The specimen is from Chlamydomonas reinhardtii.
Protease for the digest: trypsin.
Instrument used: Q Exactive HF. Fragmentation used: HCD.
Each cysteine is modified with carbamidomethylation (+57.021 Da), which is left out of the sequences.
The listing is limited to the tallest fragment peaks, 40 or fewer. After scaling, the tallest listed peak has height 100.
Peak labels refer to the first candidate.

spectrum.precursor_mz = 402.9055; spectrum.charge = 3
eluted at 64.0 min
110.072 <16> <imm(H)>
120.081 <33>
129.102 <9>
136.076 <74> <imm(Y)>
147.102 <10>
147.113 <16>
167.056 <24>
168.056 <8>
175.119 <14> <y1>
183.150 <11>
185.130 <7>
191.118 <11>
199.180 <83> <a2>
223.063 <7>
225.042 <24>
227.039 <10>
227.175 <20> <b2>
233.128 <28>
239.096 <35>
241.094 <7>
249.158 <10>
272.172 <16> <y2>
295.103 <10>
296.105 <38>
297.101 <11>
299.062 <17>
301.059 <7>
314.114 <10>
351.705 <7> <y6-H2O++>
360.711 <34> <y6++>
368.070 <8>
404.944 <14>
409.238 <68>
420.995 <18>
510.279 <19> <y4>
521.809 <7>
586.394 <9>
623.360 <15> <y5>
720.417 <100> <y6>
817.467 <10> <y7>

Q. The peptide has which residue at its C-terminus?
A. Arginine, written R.

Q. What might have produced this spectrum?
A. LIYPPLTHPR
Estimated probability: 99%

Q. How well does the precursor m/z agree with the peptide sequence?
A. The calculated m/z is 402.9046, so the error is +2.1 ppm.